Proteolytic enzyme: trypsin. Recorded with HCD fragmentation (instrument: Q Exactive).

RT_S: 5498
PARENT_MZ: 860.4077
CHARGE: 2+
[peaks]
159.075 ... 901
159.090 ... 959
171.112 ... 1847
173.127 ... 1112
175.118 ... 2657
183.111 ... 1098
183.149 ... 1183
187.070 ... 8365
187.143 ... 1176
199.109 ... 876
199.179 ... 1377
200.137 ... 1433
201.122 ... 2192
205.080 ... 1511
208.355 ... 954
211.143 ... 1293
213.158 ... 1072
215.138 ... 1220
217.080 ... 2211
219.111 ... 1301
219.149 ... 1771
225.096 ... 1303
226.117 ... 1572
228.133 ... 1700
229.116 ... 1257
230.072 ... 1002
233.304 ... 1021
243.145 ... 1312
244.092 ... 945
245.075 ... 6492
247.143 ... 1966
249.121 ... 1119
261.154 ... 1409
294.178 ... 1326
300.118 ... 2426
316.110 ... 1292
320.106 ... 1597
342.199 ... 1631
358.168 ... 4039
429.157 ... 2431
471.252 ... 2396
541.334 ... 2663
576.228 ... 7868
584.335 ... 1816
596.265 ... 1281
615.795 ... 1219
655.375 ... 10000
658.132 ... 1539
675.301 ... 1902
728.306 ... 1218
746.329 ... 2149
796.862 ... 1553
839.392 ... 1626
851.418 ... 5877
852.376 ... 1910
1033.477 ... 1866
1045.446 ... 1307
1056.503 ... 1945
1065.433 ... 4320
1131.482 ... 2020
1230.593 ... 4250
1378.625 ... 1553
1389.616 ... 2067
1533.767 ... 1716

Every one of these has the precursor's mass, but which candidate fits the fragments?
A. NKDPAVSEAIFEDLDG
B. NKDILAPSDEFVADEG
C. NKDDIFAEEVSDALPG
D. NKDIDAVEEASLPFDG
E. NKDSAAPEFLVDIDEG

The peptide is NKDILAPSDEFVADEG (B). Counting the matched b and y ions gives 2 for A, 10 for B, 2 for C, 3 for D and 4 for E.

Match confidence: 99%
Ions assigned: 205.080 [y2]; 320.106 [y3]; 1065.433 [y10]; 243.145 [b2]; 358.168 [b3]; 471.252 [b4]; 584.335 [b5]; 655.375 [b6]; 1230.593 [b11]; 615.795 [b11++]; 187.070 [y2-H2O]; 226.117 [b2-NH3]; 300.118 [int(PSD)]; 316.110 [int(ADE)]; 342.199 [int(DIL)]; 429.157 [int(PSDE)]; 576.228 [int(PSDEF)]